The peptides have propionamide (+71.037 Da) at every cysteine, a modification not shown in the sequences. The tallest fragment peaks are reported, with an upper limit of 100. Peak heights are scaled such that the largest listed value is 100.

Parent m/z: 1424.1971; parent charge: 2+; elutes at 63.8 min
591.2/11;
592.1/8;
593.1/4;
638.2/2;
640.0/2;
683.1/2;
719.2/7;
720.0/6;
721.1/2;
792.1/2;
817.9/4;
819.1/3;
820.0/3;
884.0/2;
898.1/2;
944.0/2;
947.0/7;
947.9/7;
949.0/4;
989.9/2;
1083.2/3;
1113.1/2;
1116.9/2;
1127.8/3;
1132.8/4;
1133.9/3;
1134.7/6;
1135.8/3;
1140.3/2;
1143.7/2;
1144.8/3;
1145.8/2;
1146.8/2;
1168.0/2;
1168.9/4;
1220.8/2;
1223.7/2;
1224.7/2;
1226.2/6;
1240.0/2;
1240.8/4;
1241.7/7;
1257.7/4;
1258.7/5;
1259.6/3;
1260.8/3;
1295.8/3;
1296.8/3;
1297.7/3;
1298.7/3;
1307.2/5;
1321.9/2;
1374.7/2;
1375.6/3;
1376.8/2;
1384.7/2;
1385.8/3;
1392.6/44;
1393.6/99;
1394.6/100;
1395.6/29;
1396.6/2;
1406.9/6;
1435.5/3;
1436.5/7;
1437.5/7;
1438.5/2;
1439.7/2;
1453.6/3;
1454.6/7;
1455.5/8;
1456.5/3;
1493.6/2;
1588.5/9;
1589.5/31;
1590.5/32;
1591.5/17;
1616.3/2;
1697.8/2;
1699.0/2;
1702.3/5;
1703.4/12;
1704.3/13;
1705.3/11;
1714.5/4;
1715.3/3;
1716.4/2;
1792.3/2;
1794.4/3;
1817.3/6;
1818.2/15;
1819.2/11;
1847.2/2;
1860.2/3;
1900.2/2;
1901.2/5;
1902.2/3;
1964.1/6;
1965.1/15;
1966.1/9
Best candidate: AYYN(+0.98)GISLFNNPVPYWEVQPATFR
Match probability: 0.98
Also possible: none
Modified residues: deamidation on N4
Chemical formula: C136H187N31O37
Precursor error: +3.2 ppm
Species: Homo sapiens
Precursor neutral mass: 2846.380 Da
Residues the ladder does not order: A1-Y2, Y3-N4, G5-L8, F9-N11, P12-V13, P14-V18, P20-R24
Identified fragments: 591.2: y5, 719.2: y6, 1393.6: y11, 1589.5: y13, 1965.1: y16, 1168.0: y20^2+, 1307.2: y22^2+, 1258.7: b11, 1454.6: b13, 1375.6: y11-18, 1436.5: b13-18, 1437.5: b13-17, 1697.8: b15-17, 1259.6: b11 isotope, 1376.8: y11-18 isotope, 1394.6: y11 isotope, 1438.5: b13-17 isotope, 1455.5: b13 isotope, 1590.5: y13 isotope, 1966.1: y16 isotope

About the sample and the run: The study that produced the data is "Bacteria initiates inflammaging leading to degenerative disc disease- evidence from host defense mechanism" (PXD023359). The sample was prepared from Homo sapiens. Sample details: clinical group: normal disc. Digested with trypsin. Fragmentation by CID; spectra measured on LTQ Orbitrap Velos. MS2 resolution: low (0.5 m/z tolerance).